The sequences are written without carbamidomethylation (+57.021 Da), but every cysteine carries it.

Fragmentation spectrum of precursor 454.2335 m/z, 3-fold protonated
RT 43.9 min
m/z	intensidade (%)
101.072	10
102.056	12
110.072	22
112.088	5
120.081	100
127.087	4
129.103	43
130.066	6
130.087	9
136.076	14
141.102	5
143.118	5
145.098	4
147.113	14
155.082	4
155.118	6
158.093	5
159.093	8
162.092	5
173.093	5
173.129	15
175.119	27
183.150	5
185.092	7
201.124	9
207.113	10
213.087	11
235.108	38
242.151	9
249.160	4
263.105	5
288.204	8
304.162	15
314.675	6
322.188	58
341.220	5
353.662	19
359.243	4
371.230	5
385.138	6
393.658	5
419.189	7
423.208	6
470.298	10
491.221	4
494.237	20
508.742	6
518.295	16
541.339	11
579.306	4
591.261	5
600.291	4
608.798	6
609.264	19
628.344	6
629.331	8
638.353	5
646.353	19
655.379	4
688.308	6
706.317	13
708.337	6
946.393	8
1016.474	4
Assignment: KIEVANPDGDFR
Certainty: 99%
Modified residues: none
Chemical formula: C59H93N17O20
Calculated mass: 1359.6783 Da
Precursor error: +0.3 ppm
Matched intensity: 51%
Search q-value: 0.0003
Taxon: Homo sapiens
Observed mass: 1359.679 Da
Residues whose order the peaks leave open: K1-E3, G9-D10
Peak identities:
ion	m/z
imm. F	120.081
y2	322.188
int. DF-CO	235.108
y1	175.119
y4	494.237
y5	609.264
y6^2	353.662
y6	706.317
imm. E	102.056
b5	541.339
int. PD	213.087
b4	470.298
int. PD-CO	185.092
y6-H2O	688.308
int. PDGD	385.138
b3	371.230
int. DF	263.105
y1-NH3	158.093
imm. R-NH3	112.088
b6-NH3	638.353
b6	655.379

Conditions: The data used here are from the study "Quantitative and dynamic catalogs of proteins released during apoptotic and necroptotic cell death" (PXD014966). The sample was prepared from Homo sapiens. The sample: time: 7 h; method: label-free. Proteins were proteolysed with trypsin. MS/MS fragmentation: HCD.